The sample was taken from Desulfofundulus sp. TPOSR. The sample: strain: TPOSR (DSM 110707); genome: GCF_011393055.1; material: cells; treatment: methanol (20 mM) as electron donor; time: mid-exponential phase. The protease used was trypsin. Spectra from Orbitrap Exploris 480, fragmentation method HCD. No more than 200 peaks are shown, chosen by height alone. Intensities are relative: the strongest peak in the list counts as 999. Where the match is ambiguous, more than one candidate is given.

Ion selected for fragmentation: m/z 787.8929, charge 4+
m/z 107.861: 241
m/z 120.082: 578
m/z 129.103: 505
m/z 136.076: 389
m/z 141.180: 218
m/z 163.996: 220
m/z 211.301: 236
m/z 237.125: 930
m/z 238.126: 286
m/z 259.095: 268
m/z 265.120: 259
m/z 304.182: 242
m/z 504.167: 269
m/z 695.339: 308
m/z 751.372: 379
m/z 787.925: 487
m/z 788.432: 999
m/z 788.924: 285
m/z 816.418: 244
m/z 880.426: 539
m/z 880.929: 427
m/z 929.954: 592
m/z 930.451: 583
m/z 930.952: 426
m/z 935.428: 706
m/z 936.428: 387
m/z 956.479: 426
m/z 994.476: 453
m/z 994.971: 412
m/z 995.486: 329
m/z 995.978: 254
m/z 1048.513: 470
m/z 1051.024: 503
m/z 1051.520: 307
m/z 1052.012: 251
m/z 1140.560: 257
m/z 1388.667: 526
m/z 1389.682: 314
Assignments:
y9	1140.56
y11 +FT	1388.67
y12++ +I	751.37
y14++ +EE	880.43
y15++ +V	929.95
y16++ +E	994.48
y17++ +L	1051.02
b2 +TY	265.12
b8	935.43
b9 +I	1048.51
y1-H2O	129.10
a2	237.13
internal EE	259.10
imm F	120.08
imm Y	136.08
a2 iso1	238.13
y14++ iso1	880.93
y15++ iso1	930.45
y15++ iso2	930.95
b8 iso1	936.43
y16++ iso1	994.97
y17++ iso1	1051.52
y17++ iso2	1052.01
Match: TYQDKPMAILEVEEIFTYDKQEMAQK [fairly high, 90%]
Formula: C140H218N32O46S2
Calculated monoisotopic mass: 3147.5144 Da
Error: +8.9 ppm
Matched intensity: 67%
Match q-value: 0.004
Measured neutral mass: 3147.542 Da